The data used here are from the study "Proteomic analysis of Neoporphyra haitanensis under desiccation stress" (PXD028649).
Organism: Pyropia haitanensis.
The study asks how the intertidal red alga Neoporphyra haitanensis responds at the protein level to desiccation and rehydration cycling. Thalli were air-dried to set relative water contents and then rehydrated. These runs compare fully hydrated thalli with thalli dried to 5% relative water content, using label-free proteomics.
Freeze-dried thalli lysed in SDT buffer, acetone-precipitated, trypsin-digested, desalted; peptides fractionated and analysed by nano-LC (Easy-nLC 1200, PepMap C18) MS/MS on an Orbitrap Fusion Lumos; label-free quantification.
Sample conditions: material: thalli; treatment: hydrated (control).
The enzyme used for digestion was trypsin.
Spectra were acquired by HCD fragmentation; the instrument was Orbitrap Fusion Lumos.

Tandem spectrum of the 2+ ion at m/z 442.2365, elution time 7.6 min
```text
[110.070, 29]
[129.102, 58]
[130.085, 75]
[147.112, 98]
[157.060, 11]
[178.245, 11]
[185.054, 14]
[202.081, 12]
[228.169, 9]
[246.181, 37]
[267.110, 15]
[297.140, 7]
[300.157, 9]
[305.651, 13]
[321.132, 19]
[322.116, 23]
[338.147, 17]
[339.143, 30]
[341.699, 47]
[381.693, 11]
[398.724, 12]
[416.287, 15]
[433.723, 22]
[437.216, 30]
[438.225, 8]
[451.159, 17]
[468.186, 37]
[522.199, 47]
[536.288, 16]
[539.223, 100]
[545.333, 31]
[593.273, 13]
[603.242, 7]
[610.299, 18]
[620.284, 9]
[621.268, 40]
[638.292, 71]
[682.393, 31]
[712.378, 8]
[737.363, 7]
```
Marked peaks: y(1)+ 147.112, y(2)+ 246.181, y(4)+ 416.287, y(5)+ 545.333, y(6)+ 682.393, y(6)++ 341.699, y(7)++ 398.724, b(2)+ 202.081, b(3)+ 339.143, b(4)+ 468.186, b(5)+ 539.223, b(6)+ 638.292, b(7)+ 737.363, y(1)-H2O+ 129.102, y(1)-NH3+ 130.085, y(2)-H2O+ 228.169, b(2)-NH3+ 185.054, b(3)-H2O+ 321.132, b(3)-NH3+ 322.116, b(4)-NH3+ 451.159, b(5)-NH3+ 522.199, b(6)-H2O+ 620.284, b(6)-NH3+ 621.268, a(6)+ 610.299, precursor-NH3++ 433.723, internal HE 267.110, internal EAV 300.157, internal HEA 338.147, internal HEAV 437.216, imm(H) 110.070
Leading candidate: SNHEAVVK, 0.99
Share of listed intensity explained: 90%
Cleavages seen: 7 of 7
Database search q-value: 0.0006
Neutral mass: 882.458 Da
Termini: one end was not made by the enzyme
Stretches of unproven order: none